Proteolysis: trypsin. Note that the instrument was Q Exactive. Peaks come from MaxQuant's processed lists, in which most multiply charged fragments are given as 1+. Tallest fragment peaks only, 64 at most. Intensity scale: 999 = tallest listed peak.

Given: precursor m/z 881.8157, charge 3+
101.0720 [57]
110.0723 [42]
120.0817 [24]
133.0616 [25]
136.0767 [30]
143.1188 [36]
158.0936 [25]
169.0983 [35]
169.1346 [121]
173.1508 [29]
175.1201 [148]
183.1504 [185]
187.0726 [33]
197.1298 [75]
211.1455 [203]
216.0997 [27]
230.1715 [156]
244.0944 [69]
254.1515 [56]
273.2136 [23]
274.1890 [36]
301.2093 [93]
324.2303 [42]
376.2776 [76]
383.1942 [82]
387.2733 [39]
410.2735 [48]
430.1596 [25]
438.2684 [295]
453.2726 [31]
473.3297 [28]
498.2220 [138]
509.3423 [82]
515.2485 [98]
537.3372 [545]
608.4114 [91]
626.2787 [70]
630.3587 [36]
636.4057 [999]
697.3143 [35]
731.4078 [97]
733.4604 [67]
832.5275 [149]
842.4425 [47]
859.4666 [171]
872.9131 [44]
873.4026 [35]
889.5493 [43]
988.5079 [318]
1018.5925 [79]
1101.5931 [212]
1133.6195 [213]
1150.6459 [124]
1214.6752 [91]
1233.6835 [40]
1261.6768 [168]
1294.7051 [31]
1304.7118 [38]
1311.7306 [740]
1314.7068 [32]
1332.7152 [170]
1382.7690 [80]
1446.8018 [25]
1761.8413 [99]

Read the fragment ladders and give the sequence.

A precursor at m/z 881.8157 with charge 3+ means a neutral mass of 2642.425 Da.

y series, reading in from the C-terminus, initial value water plus a proton (19.018):
y1 175.1201: +156.1023 = R
y2 274.1890: +99.0689 = V
y3 387.2733: +113.0843 = L/I
y5 630.3587: +243.0854 = a mass that would fit D + Q, or E + N, or G + W
y6 731.4078: +101.0491 = T
y7 859.4666: +128.0588 = Q
y8 988.5079: +129.0413 = E
y9 1101.5931: +113.0852 = L/I
y10 1214.6752: +113.0821 = L/I
y11 1311.7306: +97.0554 = P
y12 1382.7690: +71.0384 = A
Step from the last y ion to MH+: 1260.66 = an open gap

b fragments, read from the N-terminus, starting with one proton (1.007):
b1 301.2093: +300.2020 = A with the terminal +229.16
b2 438.2684: +137.0591 = H
b3 537.3372: +99.0688 = V
b4 636.4057: +99.0685 = V
b5 733.4604: +97.0547 = P
b6 832.5275: +99.0671 = V
b7 889.5493: +57.0218 = G
b8 1018.5925: +129.0432 = E
b9 1133.6195: +115.0270 = D
b10 1261.6768: +128.0573 = Q
b11 1332.7152: +71.0384 = A

These steps get as far as [TMT6plex]-AHVVPVGEDQAPLLEQT[gap 243.0854]LVR, leaving the gaps open. L = Leu or Ile.

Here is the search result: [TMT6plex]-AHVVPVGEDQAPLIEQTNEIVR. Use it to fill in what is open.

The gap of 243.0854 is NE, calculated 243.086.
Its calculated mass is 2642.423 Da, and the precursor gives 2642.425.

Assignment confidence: high
Annotated peaks:
ion	m/z
b4	636.4057
y11	1311.7306
b3	537.3372
y8	988.5079
b2	438.2684
b9	1133.6195
y9	1101.5931
int(PL)	211.1455
int(PL-CO)	183.1504
y7	859.4666
b11	1332.7152
b10	1261.6768
whole tag	230.1715
b6	832.5275
y1	175.1201
int(PVGED)	498.2220
int(VP-CO)	169.1346
y6	731.4078
b1	301.2093
y10	1214.6752
a4	608.4114
a3	509.3423
int(PVGE)	383.1942
y12	1382.7690
b8	1018.5925
int(VP)	197.1298
int(PVGEDQ)	626.2787
int(DQ)	244.0944
b5	733.4604
imm Q	101.0720
int(PVG)	254.1515
a2	410.2735
y7-NH3	842.4425
b7	889.5493
imm H	110.0723
int(PLI)	324.2303
a10	1233.6835
y3	387.2733
y2	274.1890
y5	630.3587
int(AP)	169.0983
int(GE)	187.0726
b11-H2O	1314.7068
int(PLIE)	453.2726
y11-NH3	1294.7051
int(TN)	216.0997
y1-NH3	158.0936
int(GEDQ)	430.1596
a1	273.2136